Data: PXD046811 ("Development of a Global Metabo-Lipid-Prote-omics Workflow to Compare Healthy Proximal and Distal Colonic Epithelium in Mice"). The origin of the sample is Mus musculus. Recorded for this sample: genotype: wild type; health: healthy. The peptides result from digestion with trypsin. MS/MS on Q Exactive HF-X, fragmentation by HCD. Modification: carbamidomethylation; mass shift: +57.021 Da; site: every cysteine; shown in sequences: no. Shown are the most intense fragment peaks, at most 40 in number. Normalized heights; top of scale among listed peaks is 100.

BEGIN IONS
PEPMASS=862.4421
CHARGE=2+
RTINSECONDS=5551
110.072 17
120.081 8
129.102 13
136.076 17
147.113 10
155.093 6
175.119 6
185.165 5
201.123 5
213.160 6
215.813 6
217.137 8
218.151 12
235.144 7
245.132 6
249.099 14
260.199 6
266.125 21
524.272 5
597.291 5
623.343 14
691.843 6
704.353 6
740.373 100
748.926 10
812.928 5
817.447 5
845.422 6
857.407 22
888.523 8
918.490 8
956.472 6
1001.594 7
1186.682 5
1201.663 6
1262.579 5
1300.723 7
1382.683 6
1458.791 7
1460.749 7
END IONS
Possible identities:
1) HQEGALSVEELAAELK | 85%
2) MLPPESLVPYYTDAK | 10%
Formula: C74H122N20O27; Calculated mass: 1722.8788 Da; Precursor mass error: -5.3 ppm; Explained intensity: 23%; Cleavages seen: 5 of 15; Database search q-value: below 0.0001; Source protein: Epiplakin (Eppk1, Q8R0W0); Position in protein: 539-554; Precursor neutral mass: 1722.870 Da; Order not shown by the fragments: H1-Q2, E3-A5, L6-L11, A12-E14
Explained peaks under the best match:
Imm-H	110.072
y1-18	129.102
y1	147.113
b2-17	249.099
y2	260.199
b2	266.125
b11^2+	597.291
y11	1201.663
y14	1458.791